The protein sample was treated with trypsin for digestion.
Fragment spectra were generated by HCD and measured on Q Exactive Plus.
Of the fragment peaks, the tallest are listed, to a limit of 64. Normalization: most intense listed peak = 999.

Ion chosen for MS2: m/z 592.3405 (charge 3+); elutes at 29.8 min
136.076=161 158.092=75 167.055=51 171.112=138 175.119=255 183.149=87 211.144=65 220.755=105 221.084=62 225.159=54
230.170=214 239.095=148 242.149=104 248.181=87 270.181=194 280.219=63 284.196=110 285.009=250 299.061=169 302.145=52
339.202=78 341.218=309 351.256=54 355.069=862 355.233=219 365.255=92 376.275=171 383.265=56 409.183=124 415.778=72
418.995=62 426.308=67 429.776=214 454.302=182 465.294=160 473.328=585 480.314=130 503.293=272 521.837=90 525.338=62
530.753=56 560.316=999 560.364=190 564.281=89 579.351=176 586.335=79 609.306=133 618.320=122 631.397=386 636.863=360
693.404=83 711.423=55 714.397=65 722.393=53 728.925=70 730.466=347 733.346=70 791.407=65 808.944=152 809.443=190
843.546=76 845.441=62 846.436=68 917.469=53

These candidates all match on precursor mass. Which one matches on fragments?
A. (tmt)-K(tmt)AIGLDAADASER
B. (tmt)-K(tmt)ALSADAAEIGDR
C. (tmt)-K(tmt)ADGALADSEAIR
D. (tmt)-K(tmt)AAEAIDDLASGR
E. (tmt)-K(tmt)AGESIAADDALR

(tmt)-K(tmt)AAEAIDDLASGR, listed as D. The matched b and y ions number 1 for A, 1 for B, 1 for C, 14 for D and 1 for E.

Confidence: 99%
Annotated peaks: 158.092 is y1-NH3 | 175.119 is y1 | 230.170 is whole tag | 302.145 is y3-NH3 | 365.255 is b3^2 | 429.776 is b4^2 | 465.294 is b5^2 | 503.293 is y5 | 521.837 is b6^2 | 579.351 is b7^2 | 586.335 is precursor-H2O^3 | 618.320 is y6 | 636.863 is b8^2 | 693.404 is b9^2 | 728.925 is b10^2 | 733.346 is y7 | 846.436 is y8 | 917.469 is y9